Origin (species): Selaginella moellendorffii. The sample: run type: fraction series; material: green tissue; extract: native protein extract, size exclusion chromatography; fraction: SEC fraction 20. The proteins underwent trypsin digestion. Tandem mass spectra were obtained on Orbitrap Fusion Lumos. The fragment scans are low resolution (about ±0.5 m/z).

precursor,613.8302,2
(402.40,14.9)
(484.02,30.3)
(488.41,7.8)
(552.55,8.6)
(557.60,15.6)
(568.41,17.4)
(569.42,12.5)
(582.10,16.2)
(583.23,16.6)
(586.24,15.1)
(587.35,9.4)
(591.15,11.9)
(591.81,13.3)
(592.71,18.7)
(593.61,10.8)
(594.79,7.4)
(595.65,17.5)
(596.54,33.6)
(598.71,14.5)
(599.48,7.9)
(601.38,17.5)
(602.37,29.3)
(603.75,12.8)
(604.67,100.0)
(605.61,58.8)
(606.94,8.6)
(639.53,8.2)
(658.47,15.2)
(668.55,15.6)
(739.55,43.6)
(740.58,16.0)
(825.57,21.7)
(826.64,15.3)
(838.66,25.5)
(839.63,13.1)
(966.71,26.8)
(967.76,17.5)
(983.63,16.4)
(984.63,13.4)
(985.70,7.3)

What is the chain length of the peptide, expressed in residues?
It contains 12 residues.

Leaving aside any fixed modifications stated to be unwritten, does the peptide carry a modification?
None to report.

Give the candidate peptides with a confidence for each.
LFGAVAEHPSAK 99%

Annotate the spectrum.
402.40 [y4], 484.02 [y10^2], 488.41 [b5], 557.60 [y11^2], 604.67 [parent-H2O^2], 668.55 [y6], 739.55 [y7], 740.58 [y7 13C], 825.57 [b8], 838.66 [y8], 839.63 [y8 13C], 966.71 [y10], 967.76 [y10 13C]